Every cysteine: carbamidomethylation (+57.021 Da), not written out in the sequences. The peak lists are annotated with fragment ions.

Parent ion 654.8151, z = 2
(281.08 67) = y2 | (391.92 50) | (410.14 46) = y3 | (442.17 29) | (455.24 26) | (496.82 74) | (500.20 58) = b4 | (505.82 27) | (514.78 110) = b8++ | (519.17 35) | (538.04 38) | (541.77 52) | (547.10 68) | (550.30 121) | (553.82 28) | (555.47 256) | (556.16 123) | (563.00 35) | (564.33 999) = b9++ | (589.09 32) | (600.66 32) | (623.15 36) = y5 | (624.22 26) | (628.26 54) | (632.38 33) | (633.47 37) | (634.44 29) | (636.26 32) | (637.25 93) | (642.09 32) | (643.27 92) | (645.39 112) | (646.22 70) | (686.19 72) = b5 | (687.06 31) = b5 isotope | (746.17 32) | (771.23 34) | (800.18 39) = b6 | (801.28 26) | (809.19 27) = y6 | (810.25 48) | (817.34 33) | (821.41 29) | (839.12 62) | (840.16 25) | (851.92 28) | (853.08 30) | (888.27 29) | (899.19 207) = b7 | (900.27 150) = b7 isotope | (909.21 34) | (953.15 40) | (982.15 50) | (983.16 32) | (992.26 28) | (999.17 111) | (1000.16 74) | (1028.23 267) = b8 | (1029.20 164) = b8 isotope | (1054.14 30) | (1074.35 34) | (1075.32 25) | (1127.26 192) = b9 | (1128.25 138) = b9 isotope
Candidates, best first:
- KNEQWNVEVY, almost certain
Calculated mass: 1307.6146 Da | Error: +0.8 ppm | Share of listed intensity explained: 51% | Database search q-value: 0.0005

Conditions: Sampled organism(s): Ceratopteris richardii. Recorded for this sample: run type: fraction series; material: frond extract; extract: native extract, size exclusion chromatography. Peptides were produced with trypsin as the protease. Acquired on Orbitrap Fusion. MS2 resolution: low (0.5 m/z tolerance).